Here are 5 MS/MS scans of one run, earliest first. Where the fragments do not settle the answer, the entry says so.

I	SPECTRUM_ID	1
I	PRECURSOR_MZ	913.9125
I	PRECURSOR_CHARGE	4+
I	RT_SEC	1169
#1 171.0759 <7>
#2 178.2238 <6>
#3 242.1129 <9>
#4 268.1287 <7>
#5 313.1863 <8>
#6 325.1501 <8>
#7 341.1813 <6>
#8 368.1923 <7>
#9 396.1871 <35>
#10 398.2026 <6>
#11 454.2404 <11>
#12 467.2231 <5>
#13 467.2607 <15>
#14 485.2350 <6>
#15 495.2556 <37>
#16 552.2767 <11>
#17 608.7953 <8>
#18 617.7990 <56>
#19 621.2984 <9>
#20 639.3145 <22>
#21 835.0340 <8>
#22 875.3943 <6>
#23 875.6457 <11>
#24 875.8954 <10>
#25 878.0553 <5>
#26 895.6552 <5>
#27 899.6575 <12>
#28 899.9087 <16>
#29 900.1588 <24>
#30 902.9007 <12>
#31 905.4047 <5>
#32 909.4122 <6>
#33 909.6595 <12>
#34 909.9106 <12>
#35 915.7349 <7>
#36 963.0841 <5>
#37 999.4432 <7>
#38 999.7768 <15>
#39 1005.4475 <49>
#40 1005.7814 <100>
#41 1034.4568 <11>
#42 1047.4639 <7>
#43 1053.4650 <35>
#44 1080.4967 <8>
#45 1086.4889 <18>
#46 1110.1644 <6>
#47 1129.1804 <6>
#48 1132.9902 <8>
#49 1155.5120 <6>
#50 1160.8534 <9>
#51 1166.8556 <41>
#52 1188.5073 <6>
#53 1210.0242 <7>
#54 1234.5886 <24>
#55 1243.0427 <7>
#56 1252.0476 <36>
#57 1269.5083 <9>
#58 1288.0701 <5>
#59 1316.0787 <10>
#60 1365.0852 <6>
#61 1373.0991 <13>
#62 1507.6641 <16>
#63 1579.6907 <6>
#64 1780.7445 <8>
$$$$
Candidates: {"GPP(ox)GAVGSP(ox)GVNGAP(ox)GEAGRDGNP(ox)GNDGPP(ox)GRDGQP(ox)GHK": "long shot", "GP(ox)PGAVGSP(ox)GVNGAP(ox)GEAGRDGNP(ox)GNDGPP(ox)GRDGQP(ox)GHK": "long shot"}
Labelled peaks for the first candidate: 171.08 int(P(ox)G), 242.11 int(QP(ox)), 268.13 b3, 325.15 b4, 341.18 int(P(ox)GAV), 368.19 a5, 396.19 b5, 398.20 int(P(ox)GAVG), 454.24 y4, 467.26 a6, 485.24 int(P(ox)GAVGS), 495.26 b6, 552.28 b7, 608.80 y12-H2O 2+, 617.80 y12 2+, 621.30 b8-H2O, 639.31 b8, 835.03 y25 3+, 875.39 y37 4+, 875.65 y37 4+ isotope, 875.90 y37 4+ 2nd isotope, 899.66 y38 4+, 899.91 y38 4+ isotope, 900.16 y38 4+ 2nd isotope, 902.90 y18 2+, 909.41 parent-H2O 4+, 909.66 parent-NH3 4+, 909.91 parent-NH3 4+ isotope, 915.73 y28 3+, 1005.45 b33 3+, 1005.78 b33 3+ isotope, 1034.46 y32 3+, 1053.47 y33 3+, 1086.49 y34 3+, 1110.16 y35 3+, 1129.18 y36 3+, 1166.86 y37 3+, 1210.02 b27 2+, 1234.59 y12, 1243.04 y25-H2O 2+, 1252.05 y25 2+, 1316.08 y27 2+, 1373.10 y28 2+, 1507.66 b33 2+, 1579.69 y33 2+

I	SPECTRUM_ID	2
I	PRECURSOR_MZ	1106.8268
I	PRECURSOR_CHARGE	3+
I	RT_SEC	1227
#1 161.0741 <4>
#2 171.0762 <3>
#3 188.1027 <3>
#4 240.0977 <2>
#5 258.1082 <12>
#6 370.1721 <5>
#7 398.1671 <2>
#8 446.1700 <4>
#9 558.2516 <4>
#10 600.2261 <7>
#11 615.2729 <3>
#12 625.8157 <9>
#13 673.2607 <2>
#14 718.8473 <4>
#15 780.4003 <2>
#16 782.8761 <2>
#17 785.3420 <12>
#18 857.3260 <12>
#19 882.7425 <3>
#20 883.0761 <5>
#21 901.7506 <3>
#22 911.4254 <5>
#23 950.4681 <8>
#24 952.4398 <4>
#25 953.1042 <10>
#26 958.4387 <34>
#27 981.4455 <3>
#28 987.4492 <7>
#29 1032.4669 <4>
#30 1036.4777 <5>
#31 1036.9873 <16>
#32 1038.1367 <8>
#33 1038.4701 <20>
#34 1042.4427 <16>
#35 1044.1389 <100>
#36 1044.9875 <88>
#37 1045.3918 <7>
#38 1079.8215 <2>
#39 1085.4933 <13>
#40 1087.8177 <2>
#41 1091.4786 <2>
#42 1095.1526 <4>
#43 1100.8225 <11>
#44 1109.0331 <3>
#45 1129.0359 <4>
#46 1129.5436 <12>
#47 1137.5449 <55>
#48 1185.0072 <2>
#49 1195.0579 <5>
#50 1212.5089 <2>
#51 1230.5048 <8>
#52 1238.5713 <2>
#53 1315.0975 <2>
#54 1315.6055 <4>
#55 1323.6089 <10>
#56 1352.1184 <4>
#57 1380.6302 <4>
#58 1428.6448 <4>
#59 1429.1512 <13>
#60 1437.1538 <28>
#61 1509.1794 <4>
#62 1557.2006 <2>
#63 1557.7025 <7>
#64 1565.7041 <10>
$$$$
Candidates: {"GMP(ox)GSP(ox)GGP(ox)GSDGKP(ox)GPP(ox)GSQGESGRP(ox)GP(ox)PGPSGPR": "long shot", "GM(ox)PGSP(ox)GGP(ox)GSDGKP(ox)GPP(ox)GSQGESGRP(ox)GPP(ox)GPSGPR": "long shot"}
Labelled peaks for the first candidate: 161.07 a2, 171.08 int(P(ox)G), 240.10 int(P(ox)GS-H2O), 258.11 int(P(ox)GS), 398.17 int(P(ox)GGP(ox)G), 446.17 b5, 558.25 int(P(ox)GSDGK), 625.82 y13 2+, 673.26 b8, 718.85 y15 2+, 780.40 y8, 782.88 y16 2+, 911.43 y19 2+, 950.47 y10, 1036.48 y22-NH3 2+, 1044.14 y34 3+, 1044.99 y22 2+, 1045.39 b12, 1087.82 y35 3+, 1100.82 parent-H2O 3+, 1109.03 y23 2+, 1129.04 y24-NH3 2+, 1137.54 y24 2+, 1185.01 b26 2+, 1195.06 y25 2+, 1230.50 b14, 1238.57 y26 2+, 1315.10 y28-NH3 2+, 1315.61 y28-NH3 2+ isotope, 1323.61 y28 2+, 1352.12 y29 2+, 1380.63 y30 2+, 1428.64 y31-NH3 2+, 1429.15 y31-NH3 2+ isotope, 1437.15 y31 2+, 1509.18 y33 2+, 1557.20 y34-NH3 2+, 1557.70 y34-NH3 2+ isotope, 1565.70 y34 2+

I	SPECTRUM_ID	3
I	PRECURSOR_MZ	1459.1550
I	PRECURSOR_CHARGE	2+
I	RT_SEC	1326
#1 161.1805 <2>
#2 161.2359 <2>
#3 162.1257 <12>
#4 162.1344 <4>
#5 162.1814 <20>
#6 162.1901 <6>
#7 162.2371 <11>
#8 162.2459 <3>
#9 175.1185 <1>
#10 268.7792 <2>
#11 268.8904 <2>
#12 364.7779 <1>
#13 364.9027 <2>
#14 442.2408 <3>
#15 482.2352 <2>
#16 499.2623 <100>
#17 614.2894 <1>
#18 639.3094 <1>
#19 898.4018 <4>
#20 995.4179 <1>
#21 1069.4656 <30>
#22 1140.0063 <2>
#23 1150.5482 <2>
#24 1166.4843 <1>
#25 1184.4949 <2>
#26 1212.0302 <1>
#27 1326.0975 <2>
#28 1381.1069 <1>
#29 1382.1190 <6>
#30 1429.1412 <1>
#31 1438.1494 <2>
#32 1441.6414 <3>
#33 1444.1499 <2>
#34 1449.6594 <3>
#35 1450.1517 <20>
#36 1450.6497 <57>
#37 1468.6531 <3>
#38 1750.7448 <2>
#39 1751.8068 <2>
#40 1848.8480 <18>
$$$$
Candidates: {"GPP(ox)GAVGSP(ox)GVNGAP(ox)GEAGRDGNP(ox)GNDGPP(ox)GR": "long shot"}
Labelled peaks: 175.12 y1, 442.24 y4, 482.24 y5-NH3, 499.26 y5, 614.29 y6, 639.31 b8, 898.40 y9, 995.42 y10-NH3, 1069.47 y11, 1140.01 y24 2+, 1150.55 b14, 1166.48 y12-H2O, 1184.49 y12, 1212.03 y26 2+, 1382.12 y30 2+, 1449.66 b17, 1450.15 parent-H2O 2+, 1450.65 parent-NH3 2+, 1468.65 y15, 1750.74 y18-NH3, 1848.85 b21

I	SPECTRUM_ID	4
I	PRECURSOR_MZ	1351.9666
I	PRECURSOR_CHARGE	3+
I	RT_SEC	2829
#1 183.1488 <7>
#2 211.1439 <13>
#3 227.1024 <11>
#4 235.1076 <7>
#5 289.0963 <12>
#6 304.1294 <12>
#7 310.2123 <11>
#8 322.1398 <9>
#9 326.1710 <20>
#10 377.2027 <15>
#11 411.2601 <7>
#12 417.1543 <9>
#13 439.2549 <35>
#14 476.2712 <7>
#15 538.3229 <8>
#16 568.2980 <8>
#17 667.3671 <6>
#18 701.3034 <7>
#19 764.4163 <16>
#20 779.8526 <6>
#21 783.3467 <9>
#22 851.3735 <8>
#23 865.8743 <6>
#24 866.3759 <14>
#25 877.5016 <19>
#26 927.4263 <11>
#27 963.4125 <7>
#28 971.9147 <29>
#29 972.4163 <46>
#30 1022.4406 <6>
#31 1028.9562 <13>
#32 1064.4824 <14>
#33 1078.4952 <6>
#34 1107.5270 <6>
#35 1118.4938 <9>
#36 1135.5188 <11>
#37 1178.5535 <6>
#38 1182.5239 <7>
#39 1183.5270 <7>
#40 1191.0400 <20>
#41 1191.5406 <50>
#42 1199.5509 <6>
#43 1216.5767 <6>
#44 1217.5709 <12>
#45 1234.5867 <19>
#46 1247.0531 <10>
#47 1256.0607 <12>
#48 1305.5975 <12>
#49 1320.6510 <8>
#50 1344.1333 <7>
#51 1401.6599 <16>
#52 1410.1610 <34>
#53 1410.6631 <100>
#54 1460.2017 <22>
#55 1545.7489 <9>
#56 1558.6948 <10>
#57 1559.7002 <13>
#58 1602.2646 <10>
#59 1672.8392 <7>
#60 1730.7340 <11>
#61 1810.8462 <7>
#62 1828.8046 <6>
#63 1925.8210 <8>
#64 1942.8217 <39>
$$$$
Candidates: unassigned

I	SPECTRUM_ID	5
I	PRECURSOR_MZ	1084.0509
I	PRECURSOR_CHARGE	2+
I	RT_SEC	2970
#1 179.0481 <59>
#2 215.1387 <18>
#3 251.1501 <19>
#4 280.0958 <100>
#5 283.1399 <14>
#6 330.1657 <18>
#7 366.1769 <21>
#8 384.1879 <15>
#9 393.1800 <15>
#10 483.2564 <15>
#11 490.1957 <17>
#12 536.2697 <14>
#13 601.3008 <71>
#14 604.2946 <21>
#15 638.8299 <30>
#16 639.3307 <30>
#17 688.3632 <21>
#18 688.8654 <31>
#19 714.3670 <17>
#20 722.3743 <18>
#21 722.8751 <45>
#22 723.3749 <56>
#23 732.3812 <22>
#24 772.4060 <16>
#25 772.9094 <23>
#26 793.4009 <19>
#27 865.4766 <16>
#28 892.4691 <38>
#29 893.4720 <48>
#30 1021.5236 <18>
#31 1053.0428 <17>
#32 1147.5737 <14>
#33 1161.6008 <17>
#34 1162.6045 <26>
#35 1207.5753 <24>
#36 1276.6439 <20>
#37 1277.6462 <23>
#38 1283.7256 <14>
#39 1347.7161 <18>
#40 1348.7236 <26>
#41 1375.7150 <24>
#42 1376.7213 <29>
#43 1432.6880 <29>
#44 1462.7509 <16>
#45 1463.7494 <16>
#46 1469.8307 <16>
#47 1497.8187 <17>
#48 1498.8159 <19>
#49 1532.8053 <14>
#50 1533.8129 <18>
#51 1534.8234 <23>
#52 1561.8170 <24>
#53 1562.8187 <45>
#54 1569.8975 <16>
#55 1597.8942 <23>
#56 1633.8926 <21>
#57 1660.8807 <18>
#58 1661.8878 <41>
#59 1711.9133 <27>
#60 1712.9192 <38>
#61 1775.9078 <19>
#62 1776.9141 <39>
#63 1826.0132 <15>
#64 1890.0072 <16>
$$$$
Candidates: {"LTGM(ox)AFRVPTANVSVVDLTC(cam)": "very likely"}
Termini: one end was not made by the enzyme; Stretches of unproven order: L1-T2, G3-R7, P9-A11, N12-D17
Labelled peaks: 179.05 y1, 215.14 b2, 280.10 y2, 330.17 int(DLT), 384.19 int(PTAN), 393.18 y3, 483.26 int(PTANV), 490.20 y4-H2O, 722.37 b14-H2O 2+, 772.41 b15-NH3 2+, 772.91 b15-NH3 2+ isotope, 793.40 b7, 892.47 b8, 1161.60 b11

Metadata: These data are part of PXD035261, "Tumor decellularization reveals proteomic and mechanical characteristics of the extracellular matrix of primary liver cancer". The material is from Homo sapiens. The digestion used trypsin. The peptide ions were fragmented by HCD; the mass spectrometer was Orbitrap Fusion Lumos.